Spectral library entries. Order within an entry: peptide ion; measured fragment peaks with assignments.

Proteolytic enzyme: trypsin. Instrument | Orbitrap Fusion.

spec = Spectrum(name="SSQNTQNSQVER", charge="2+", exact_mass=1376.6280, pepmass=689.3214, mass=[130.868,132.914,135.684,143.476,173.450,205.431,267.112,304.160,327.188,333.175,396.525,403.227,509.663,518.228,520.812,559.672,574.310,593.573,593.786,616.297,616.790,618.320,625.301,625.414,634.719,657.118,680.818,732.356,860.413,934.669,961.455,1075.496,1076.519], RelativeIntensity=[24,29,19,27,367,29,30,49,36,54,41,34,36,37,43,56,45,115,35,91,77,66,1000,64,103,45,39,42,63,42,68,89,38], ion=["","","","","","","","y2","","","","y3","","b5","","","","","y10-NH3^2+","","","y5","","","","","precursor-NH3^2+","y6","y7","","y8","y9",""])
Match probability: 99%

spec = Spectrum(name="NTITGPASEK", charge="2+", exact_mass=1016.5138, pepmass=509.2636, mass=[110.071,123.044,129.102,130.086,143.081,147.112,150.054,171.076,175.119,187.144,188.102,194.081,198.087,215.139,216.097,232.140,283.176,284.160,311.171,329.182,345.179,347.167,363.188,401.214,434.236,443.237,477.749,491.254,500.260,531.277,588.298,597.790,671.339,677.316,689.346,700.346,700.844,802.428,804.421,913.460], RelativeIntensity=[48,32,193,39,74,39,35,111,36,75,253,34,147,64,339,45,99,64,148,84,32,35,67,37,102,45,72,37,146,134,372,46,45,30,1000,53,68,471,59,56], ion=["","","y1-H2O","y1-NH3","","y1","","","","internal TI-CO","a2","","b2-H2O","internal TI","b2","","","","b3-H2O","b3","y7^2+","","y3","","","y9-H2O^2+","","","precursor-H2O^2+","y5","y6","","y7-H2O","","y7","","","y8","",""])
Match probability: 99%

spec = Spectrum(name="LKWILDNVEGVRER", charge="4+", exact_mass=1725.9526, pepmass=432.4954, mass=[159.091,173.128,173.448,175.118,201.123,230.076,242.185,257.180,272.175,291.212,300.169,308.679,313.722,364.196,373.200,394.204,400.270,402.245,422.735,428.264,456.260,471.244,479.756,483.201,515.328,528.267,528.757,537.269,541.348,542.755,585.299,593.812,596.285,599.319,650.352,662.397,663.400,709.369,728.367,743.390], RelativeIntensity=[103,270,111,121,85,70,77,179,126,107,70,319,91,101,426,94,78,99,291,153,178,115,689,113,68,82,298,1000,219,82,93,292,115,129,121,249,294,92,129,95], ion=["imm(W)","","","y1","","internal DN","b2","","","","y5-NH3^2+","y5^2+","","y6-H2O^2+","y6^2+","","a3","","y7^2+","b3","","y8-NH3^2+","y8^2+","","","y9-H2O^2+","y9-NH3^2+","y9^2+","b4","","y10-NH3^2+","y10^2+","","y5-NH3","y11^2+","","","","y6-NH3","y12^2+"])
Match probability: 99%

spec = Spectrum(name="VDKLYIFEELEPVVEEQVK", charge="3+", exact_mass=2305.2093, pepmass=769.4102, mass=[169.133,173.449,173.461,197.128,212.103,233.163,243.132,301.186,406.159,456.280,464.260,484.793,503.281,569.297,619.343,632.324,682.342,728.392,731.392,732.412,733.431,781.407,830.456,872.974,904.803,910.463,912.451,927.512,937.005,1008.533,1015.050,1024.497,1038.535,1039.562,1056.554,1119.561,1137.582,1226.627,1250.664,1379.696], RelativeIntensity=[142,570,58,107,56,56,62,59,57,52,445,50,67,47,120,172,64,58,390,238,50,74,113,142,47,59,47,1000,388,83,303,53,76,90,156,50,251,57,79,75], ion=["internal PV-CO","","","internal PV","","","internal EL","","internal FEE","b4","y8^2+","","y4","b9^2+","b5","y5","internal PVVEEQ","","y6","","","","y7","","","","","y8","","b8","","","y9-H2O","","y9","b9-H2O","b9","","b10","b11"])
Match probability: 99%